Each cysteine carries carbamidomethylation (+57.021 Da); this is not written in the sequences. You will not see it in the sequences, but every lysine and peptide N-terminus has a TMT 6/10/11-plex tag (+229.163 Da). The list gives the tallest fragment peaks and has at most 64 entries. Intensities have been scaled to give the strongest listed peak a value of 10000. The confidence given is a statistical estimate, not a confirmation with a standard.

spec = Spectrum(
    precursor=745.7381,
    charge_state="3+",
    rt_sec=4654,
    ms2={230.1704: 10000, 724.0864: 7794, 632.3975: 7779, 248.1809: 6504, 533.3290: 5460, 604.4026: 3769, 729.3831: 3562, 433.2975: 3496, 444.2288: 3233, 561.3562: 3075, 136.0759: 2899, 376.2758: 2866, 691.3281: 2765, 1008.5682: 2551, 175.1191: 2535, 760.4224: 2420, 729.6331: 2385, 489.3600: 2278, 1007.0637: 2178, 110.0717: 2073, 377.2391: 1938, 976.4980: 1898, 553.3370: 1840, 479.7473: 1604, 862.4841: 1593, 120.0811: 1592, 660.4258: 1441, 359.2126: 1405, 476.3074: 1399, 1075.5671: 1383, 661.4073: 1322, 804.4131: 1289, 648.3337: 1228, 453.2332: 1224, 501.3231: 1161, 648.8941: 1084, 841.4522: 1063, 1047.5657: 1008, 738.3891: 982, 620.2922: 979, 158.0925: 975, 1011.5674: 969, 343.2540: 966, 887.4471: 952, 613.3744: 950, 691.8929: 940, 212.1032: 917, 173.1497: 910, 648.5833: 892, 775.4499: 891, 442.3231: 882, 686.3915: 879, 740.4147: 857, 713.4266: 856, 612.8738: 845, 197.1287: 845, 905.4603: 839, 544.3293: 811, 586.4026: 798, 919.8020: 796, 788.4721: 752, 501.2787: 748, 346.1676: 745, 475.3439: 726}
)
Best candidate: M[Oxidation]QDAITAVINASDVQGK - 99%
Calculated mass: 2234.1982 Da
Matched intensity: 29%
Bonds covered: 13 of 16
From protein: Allophycocyanin beta chain (apcB, P06113)
Species: Synechococcus sp.
Order taken from the database: M1-D3, N10-A11
Fragment matches: 376.28 [y1+], 433.30 [y2+], 561.36 [y3+], 660.43 [y4+], 775.45 [y5+], 862.48 [y6+], 1047.57 [y8+], 620.29 [b3+], 691.33 [b4+], 804.41 [b5+], 905.46 [b6+], 976.50 [b7+], 1075.57 [b8+], 544.33 [y3-NH3+], 740.41 [b5-CH4SO+], 887.45 [b6-H2O+], 1011.57 [b8-CH4SO+], 230.17 [tag ion]

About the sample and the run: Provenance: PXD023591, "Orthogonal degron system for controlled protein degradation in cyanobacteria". The material is from Synechococcus elongatus PCC 7942 = FACHB-805. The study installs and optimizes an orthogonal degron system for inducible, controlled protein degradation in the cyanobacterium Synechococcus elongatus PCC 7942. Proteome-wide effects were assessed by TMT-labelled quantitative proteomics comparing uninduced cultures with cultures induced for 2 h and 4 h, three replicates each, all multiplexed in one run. Experimental condition: strain: PCC 7942; method: TMT labelling, nanoLC-MS/MS Q Exactive HF-X, HCD DDA; mixed conditions: uninduced, 2 h induced, 4 h induced degron system (3 replicates each). Proteolysis was carried out with trypsin.